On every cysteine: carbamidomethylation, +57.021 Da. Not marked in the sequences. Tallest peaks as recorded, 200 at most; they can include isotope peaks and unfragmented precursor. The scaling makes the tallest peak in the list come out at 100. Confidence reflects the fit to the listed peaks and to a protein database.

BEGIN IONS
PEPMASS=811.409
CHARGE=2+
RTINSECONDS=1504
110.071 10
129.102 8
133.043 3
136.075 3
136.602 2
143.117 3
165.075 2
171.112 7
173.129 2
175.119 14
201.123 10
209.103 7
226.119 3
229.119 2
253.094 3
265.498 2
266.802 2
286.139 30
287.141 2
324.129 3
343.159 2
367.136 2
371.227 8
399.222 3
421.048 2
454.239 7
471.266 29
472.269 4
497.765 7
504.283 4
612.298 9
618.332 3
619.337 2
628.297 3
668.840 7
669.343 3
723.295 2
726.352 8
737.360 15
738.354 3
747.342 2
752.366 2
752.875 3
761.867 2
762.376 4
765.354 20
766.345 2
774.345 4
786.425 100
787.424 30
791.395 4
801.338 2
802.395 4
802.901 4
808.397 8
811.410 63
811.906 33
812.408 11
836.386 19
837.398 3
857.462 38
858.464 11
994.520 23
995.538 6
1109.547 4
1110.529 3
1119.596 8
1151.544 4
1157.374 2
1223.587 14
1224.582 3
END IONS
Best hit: VADINDHAPAFPQAR (firm, 99%)
Modifications: none
Explained intensity: 89%
Bonds covered: 11 of 14
Protein's organism: Homo sapiens
Peak annotations: immonium H 110.07, a(2) 143.12, b(2) 171.11, y(1) 175.12, DI-CO internal 201.12, HA internal 209.10, PQ internal 226.12, DI internal 229.12, DH internal 253.09, b(3) 286.14, b(3) iso1 287.14, DHA internal 324.13, DIN internal 343.16, NDH internal 367.14, a(4) 371.23, b(4) 399.22, y(4)-NH3 454.24, y(4) 471.27, y(4) iso1 472.27, y(9) 2+ 497.77, y(11) 2+ 612.30, y(5) 618.33, y(5) iso1 619.34, b(6) 628.30, y(12) 2+ 668.84, y(12) 2+ iso1 669.34, y(13) 2+ 726.35, a(7) 737.36, b(7)-H2O 747.34, y(14) 2+ 761.87, y(14) 2+ iso1 762.38, b(7) 765.35, y(7) 786.43, y(7) iso1 787.42, parent-H2O 2+ 802.40, parent-H2O 2+ iso1 802.90, a(8) 808.40, parent 2+ 811.41, parent 2+ iso1 811.91, parent 2+ iso2 812.41, b(8) 836.39, y(8) 857.46, y(8) iso1 858.46, y(9) 994.52, y(10) 1109.55, b(11) 1151.54, y(11) 1223.59, y(11) iso1 1224.58

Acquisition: The sample comes from Homo sapiens. Experimental condition: material: urine; clinical group: healthy; extract: protein fraction (ultrafiltration retentate, digested); fraction: fraction 6; method: LC-MS/MS, Q Exactive. Frag. method: HCD.